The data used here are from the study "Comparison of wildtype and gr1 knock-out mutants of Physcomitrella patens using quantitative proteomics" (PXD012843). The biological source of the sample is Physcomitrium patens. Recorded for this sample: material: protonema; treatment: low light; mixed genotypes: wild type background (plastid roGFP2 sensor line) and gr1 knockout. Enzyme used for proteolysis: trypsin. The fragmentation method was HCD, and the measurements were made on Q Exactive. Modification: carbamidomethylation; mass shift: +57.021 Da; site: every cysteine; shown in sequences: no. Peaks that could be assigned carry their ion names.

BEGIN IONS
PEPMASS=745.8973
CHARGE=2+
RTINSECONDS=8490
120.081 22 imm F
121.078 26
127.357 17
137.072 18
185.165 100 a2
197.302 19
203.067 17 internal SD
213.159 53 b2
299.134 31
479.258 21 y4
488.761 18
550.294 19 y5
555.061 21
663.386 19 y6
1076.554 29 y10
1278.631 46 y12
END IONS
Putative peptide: IVSDLDNALAFNAK
Reliability: 90%
Modified residues: none; Formula: C66H107N17O22; Calculated mass: 1489.7777 Da; Mass error: +1.6 ppm; Intensity explained: 68%; Bonds covered: 5 of 13; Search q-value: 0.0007; From protein: Uncharacterized protein (LOC112291350, A0A2K1JH71); Location: 384-397; Organism: Physcomitrium patens; Precursor neutral mass: 1489.780 Da; Order not shown by the fragments: I1-V2, S3-D4, L5-A8, F11-K14